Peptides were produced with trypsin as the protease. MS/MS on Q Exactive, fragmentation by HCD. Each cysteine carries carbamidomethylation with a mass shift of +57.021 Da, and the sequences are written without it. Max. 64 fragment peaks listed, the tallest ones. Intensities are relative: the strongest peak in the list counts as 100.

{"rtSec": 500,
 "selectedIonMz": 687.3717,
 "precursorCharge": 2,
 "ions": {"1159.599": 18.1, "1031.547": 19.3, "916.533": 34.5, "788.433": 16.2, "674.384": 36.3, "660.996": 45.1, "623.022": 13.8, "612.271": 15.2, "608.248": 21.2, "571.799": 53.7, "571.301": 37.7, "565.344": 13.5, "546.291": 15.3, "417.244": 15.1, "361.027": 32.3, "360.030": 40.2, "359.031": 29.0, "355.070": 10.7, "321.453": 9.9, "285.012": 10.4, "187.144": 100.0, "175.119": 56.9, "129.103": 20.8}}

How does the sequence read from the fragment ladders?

Neutral mass 1372.729 Da (precursor m/z 687.3717, 2+).

y fragments, read from the C-terminus, starting with one water and one proton (19.018):
y1 175.119: +156.101 = R
y3 417.244: +242.125 = tentatively E + L/I, or K + N, order unknown
y4 546.291: +129.047 = E
y5 674.384: +128.093 = K
y6 788.433: +114.049 = N
y7 916.533: +128.100 = K
y8 1031.547: +115.014 = D
y9 1159.599: +128.052 = Q
From the last y ion up to MH+: 214.14 = tentatively L/I + T, order unknown

These singly charged ions give only part of the sequence: [214.14 Da]QDKNKE[242.125 Da]R.

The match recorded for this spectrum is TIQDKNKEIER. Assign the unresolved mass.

214.14: TI, 214.132 by calculation
242.125: IE, 242.127 by calculation
Calculated mass 1372.731 Da; observed 1372.729 Da.

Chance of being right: 0.99
Assigned peaks: y1 175.12, y3 417.24, y4 546.29, y5 674.38, y6 788.43, y7 916.53, y8 1031.55, y9 1159.60, y9-H2O^2 571.30, y9-NH3^2 571.80, a2 187.14